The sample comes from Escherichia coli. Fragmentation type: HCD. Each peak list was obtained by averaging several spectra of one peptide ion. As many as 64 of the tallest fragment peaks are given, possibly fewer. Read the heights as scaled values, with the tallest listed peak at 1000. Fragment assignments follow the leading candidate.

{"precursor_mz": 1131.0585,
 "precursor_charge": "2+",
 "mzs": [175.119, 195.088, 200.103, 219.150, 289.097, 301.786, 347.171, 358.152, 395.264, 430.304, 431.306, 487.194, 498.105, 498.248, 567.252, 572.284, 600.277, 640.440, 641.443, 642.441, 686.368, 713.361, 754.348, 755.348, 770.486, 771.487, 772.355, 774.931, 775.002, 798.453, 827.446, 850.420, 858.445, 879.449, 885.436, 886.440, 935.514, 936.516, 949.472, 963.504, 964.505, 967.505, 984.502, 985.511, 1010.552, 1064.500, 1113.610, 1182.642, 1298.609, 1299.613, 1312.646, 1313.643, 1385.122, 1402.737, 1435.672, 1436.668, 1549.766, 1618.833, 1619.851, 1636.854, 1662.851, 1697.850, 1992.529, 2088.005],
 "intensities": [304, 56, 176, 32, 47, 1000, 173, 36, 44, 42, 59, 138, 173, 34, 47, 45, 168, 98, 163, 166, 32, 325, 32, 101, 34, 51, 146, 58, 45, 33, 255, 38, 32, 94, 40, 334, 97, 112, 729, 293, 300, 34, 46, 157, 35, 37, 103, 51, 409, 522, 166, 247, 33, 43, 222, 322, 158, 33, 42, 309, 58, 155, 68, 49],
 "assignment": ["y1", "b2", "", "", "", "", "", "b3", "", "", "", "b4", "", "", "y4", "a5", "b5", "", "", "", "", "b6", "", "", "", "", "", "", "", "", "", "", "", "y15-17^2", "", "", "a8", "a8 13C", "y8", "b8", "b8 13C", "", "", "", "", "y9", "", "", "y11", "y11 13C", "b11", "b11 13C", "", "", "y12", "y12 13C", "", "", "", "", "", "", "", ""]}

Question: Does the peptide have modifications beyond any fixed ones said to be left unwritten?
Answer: No, nothing to report.

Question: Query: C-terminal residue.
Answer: R, that is, arginine.

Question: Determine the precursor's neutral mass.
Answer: From (m/z − 1.00728) × 2 we get 2260.102 Da.

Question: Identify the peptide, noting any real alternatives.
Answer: HGYELLIHPHDPATINYDR
Est. probability: 99%